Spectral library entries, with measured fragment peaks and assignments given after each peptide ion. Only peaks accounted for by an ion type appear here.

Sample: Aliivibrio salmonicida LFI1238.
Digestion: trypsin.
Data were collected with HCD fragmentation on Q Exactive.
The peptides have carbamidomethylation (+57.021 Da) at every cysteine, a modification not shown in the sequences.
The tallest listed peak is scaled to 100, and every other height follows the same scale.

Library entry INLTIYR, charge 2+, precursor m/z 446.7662
74.061 1 immonium T
86.097 100 immonium L/I
87.056 2 immonium N
136.076 8 immonium Y
175.119 8 y1
187.144 2 LT-CO internal
200.139 7 a2
211.108 5 b2-NH3
215.139 2 LT internal
228.134 15 b2
321.155 3 y2-NH3
338.182 3 y2
451.266 6 y3
552.314 6 y4
665.397 6 y5
779.439 3 y6
Confidence: 99%

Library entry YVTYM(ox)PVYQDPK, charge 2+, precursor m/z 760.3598
129.102 32 y1-H2O
130.086 6 y1-NH3
136.076 89 immonium Y
147.113 18 y1
169.133 11 PV-CO internal
173.129 3 VT-CO internal
197.128 13 PV internal
201.123 7 VT internal
226.155 15 y2-H2O
235.144 89 a2
237.123 20 TY-CO internal
244.093 3 QD internal
244.165 100 y2
245.095 3 M(ox)P internal
247.108 3 TY-H2O internal
263.139 39 b2
265.118 10 TY internal
292.129 3 YQ internal
311.105 9 YM(ox) internal
344.164 5 M(ox)PV internal
346.176 22 b3-H2O
359.192 6 y3
360.192 7 PVY internal
364.186 18 b3
394.143 3 TYM(ox)-H2O internal
407.156 11 YQD internal
412.153 9 TYM(ox) internal
487.251 6 y4
488.250 7 PVYQ internal
509.240 4 b4-H2O
603.277 37 PVYQD internal
650.314 12 y5
749.386 4 y6
846.435 51 y7
929.472 8 y8-CH4SO
993.472 8 y8
1092.536 3 y9-CH4SO
1193.582 4 y10-CH4SO
Confidence: 99%

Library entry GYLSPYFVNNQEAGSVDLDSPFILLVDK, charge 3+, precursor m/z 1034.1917
215.102 14 VD internal
217.133 29 PF-CO internal
221.092 70 b2
227.175 19 IL internal
229.118 32 DL internal
233.128 34 PY-CO internal
243.108 13 NQ internal
244.129 13 y2-H2O
245.128 43 PF internal
258.108 14 QE internal
261.123 42 PY internal
262.139 75 y2
302.134 16 SVD internal
332.160 16 SPF internal
334.176 69 b3
344.144 20 DLD internal
348.155 13 SPY internal
357.152 17 NNQ internal
358.212 45 PFI internal
359.155 13 GSVD internal
361.208 52 y3
403.198 17 b4-H2O
408.191 48 PYF internal
421.208 64 b4
445.244 16 SPFI internal
447.187 13 DSPF internal
471.296 30 PFIL internal
474.292 74 y4
486.194 25 NNQE internal
495.224 14 SPYF internal
507.260 21 PYFV internal
584.381 24 PFILL internal
587.376 72 y5
681.326 15 b6
700.460 24 y6
828.392 22 b7
927.460 21 b8
944.581 72 y8
1031.612 73 y9
1146.640 83 y10
1259.726 35 y11
1374.752 100 y12
1617.877 20 y15
Confidence: 99%